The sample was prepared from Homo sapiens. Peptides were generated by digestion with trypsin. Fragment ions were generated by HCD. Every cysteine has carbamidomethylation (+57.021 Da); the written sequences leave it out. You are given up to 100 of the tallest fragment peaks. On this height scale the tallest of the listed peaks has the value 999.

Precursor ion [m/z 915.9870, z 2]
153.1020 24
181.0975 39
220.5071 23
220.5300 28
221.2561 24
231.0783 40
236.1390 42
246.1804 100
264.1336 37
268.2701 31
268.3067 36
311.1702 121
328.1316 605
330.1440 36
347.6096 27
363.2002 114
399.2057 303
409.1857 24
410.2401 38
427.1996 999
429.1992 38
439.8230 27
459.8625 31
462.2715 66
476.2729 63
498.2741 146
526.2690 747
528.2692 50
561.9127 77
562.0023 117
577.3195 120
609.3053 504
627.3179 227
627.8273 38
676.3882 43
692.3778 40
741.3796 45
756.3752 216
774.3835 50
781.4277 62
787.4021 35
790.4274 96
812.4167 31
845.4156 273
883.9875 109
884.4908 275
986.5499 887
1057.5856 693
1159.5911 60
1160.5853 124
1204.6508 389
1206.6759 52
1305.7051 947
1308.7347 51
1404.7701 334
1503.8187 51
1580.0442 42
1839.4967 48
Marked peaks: 246.18 [y2 +VK] | 476.27 [y4 +TE] | 577.32 [y5 +T] | 676.39 [y6 +V] | 790.43 [y7 +N] | 986.55 [y9 +PV] | 1057.59 [y10 +A] | 1204.65 [y11 +F] | 1305.71 [y12 +T] | 1404.77 [y13 +V] | 328.13 [b3 +[+42.0106]-PGM] | 427.20 [b4 +V] | 526.27 [b5 +V] | 627.32 [b6 +T] | 774.38 [b7 +F] | 845.42 [b8 +A] | 409.19 [b4-H2O] | 609.31 [b6-H2O] | 756.38 [b7-H2O] | 399.21 [a4] | 498.27 [a5] | 311.17 [int(PVN)] | 410.24 [int(PVNV)]
Assignment: [+42.0106]-PGMVVTFAPVNVTTEVK
Probability: 0.99
Precursor error: -0.2 ppm; Cleavages seen: 11 of 16; Measured neutral mass: 1829.959 Da